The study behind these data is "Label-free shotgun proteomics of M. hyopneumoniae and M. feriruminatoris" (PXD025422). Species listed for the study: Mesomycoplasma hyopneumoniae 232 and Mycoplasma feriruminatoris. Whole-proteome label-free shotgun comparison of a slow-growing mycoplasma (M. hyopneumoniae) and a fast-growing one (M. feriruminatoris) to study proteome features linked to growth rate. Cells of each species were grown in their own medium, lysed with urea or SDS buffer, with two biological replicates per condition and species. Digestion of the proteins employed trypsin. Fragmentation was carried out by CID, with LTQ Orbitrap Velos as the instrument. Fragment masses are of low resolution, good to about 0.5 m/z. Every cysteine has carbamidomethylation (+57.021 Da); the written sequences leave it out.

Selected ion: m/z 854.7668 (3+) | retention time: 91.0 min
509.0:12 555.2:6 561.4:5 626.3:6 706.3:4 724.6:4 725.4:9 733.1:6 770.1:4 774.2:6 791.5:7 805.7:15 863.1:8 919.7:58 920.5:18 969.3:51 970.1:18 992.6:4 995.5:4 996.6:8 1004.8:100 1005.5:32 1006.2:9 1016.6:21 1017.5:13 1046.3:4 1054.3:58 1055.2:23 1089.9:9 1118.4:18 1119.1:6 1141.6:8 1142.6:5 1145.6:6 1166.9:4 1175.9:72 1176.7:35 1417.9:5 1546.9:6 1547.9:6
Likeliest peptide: no confident match